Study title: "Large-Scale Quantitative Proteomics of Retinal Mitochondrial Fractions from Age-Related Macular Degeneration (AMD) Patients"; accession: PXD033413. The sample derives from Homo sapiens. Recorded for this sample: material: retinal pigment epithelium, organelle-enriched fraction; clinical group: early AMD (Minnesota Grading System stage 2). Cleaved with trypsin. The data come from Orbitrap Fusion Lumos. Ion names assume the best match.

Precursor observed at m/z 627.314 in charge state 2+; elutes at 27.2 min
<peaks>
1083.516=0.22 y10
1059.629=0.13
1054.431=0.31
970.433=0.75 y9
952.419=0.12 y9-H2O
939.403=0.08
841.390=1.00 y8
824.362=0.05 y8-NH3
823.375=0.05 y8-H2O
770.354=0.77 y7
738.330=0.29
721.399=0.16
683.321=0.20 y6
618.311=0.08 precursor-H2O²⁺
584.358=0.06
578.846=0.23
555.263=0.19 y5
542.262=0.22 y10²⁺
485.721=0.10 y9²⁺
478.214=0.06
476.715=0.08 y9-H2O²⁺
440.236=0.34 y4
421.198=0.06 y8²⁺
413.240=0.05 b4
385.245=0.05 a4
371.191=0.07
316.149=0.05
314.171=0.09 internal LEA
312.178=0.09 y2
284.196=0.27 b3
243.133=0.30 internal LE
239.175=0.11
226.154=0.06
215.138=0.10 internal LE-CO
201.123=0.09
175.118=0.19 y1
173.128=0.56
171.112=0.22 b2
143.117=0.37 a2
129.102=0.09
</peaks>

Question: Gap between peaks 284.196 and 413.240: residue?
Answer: The gap comes to 129.044. The residue that fits is glutamate (E), residue mass 129.043.

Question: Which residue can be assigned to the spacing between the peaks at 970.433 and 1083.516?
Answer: The separation is 113.083, consistent with leucine or isoleucine (L/I) at residue mass 113.084.

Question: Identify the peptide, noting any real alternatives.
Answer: GLLEASQDGAHR
Estimated confidence: confident